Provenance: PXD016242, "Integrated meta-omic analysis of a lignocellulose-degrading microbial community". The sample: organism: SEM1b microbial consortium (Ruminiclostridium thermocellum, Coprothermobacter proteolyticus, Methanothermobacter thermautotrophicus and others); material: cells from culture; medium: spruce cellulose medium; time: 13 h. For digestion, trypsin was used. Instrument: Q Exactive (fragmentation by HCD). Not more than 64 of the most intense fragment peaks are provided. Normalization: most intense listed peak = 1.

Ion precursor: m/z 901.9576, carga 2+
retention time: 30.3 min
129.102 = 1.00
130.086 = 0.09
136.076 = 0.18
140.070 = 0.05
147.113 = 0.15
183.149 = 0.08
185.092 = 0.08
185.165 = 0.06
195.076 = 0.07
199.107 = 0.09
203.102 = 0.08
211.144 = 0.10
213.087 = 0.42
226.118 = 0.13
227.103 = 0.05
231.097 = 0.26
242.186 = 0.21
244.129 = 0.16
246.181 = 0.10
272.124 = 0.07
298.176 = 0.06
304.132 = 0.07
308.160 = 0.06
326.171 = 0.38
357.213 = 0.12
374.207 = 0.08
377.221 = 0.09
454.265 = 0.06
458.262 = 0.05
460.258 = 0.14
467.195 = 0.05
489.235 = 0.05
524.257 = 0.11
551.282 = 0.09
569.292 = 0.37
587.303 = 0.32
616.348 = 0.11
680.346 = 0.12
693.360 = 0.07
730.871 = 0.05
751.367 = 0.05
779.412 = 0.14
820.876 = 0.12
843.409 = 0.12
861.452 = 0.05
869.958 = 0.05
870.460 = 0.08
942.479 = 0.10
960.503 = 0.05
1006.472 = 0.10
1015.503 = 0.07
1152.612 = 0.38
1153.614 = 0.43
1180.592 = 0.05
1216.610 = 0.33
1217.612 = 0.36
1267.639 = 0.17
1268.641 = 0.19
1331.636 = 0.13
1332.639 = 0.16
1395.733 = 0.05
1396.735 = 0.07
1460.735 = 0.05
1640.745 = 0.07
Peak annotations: y1-H2O+ = 129.102, y1-NH3+ = 130.086, imm Y = 136.076, y1+ = 147.113, a2+ = 203.102, b2-H2O+ = 213.087, b2+ = 231.097, y2+ = 246.181, internal-GVM[Oxidation] = 304.132, b3-H2O+ = 326.171, internal-IKD = 357.213, internal-PLY = 374.207, y3+ = 377.221, b4-H2O+ = 454.265, internal-TIKD = 458.262, y4-CH4SO+ = 460.258, internal-YGVM[Oxidation] = 467.195, internal-DPLY = 489.235, y4+ = 524.257, b5-H2O+ = 569.292, b5+ = 587.303, y6-CH4SO+ = 616.348, y6+ = 680.346, internal-PLYYGV = 693.360, y7-CH4SO+ = 779.412, y7+ = 843.409, prec-CH4SO++ = 869.958, prec-CH4SO++ isotope = 870.460, y8-CH4SO+ = 942.479, b8+ = 960.503, y8+ = 1006.472, y10-CH4SO+ = 1152.612, y10-CH4SO+ isotope = 1153.614, b10+ = 1180.592, y10+ = 1216.610, y10+ isotope = 1217.612, y11-CH4SO+ = 1267.639, y11-CH4SO+ isotope = 1268.641, y11+ = 1331.636, y11+ isotope = 1332.639, y12-CH4SO+ = 1395.733, y12-CH4SO+ isotope = 1396.735
Assignment: ETIKDPLYYGVM[Oxidation]MVK
Assignment confidence: 95%
PTMs: oxidation on M12
Chemical formula: C82H131N17O24S2
Calculated monoisotopic mass: 1801.8994 Da
Matched intensity: 80%
Backbone bonds with an ion: 11 of 14
Protein's organism: Acetivibrio thermocellus
Residues whose order the peaks leave open: E1-T2, I3-K4, P6-L7